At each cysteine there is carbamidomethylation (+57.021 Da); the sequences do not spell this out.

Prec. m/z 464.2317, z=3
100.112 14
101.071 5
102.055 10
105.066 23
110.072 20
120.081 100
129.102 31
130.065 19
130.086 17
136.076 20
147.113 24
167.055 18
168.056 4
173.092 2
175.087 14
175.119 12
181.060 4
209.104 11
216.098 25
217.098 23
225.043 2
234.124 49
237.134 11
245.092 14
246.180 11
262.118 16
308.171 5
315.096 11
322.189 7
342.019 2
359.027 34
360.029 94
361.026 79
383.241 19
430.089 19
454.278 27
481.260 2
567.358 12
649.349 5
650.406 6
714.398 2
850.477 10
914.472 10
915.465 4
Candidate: NFSQAEM[Oxidation]IAHVK, probability 0.99
Molecular formula: C60H95N17O19S; Calculated monoisotopic mass: 1389.6711 Da; Share of listed intensity explained: 46%; Species: Leishmania mexicana; Residues whose order the peaks leave open: N1-F2, S3-Q4, A5-E6
Peaks accounted for: 120.081 imm(F), 234.124 a2, 129.102 y1-H2O, 454.278 y4, 147.113 y1, 110.072 imm(H), 383.241 y3, 130.086 y1-NH3, 262.118 b2, 245.092 b2-NH3, 567.358 y5, 246.180 y2, 914.472 y8, 850.477 y8-CH4SO, 102.055 imm(E), 322.189 internal IAH, 101.071 imm(Q), 308.171 internal AHV, 714.398 y6

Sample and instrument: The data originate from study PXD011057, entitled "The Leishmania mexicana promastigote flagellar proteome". Sample species: Leishmania mexicana MHOM/GT/2001/U1103. Conditions of this sample: run type: fraction series; time: promastigote stage; material: deflagellated cell bodies; extract: detergent-soluble (1% octylglucoside supernatant); fraction: gel slice 3. The sample was digested using trypsin. Instrument = Q Exactive.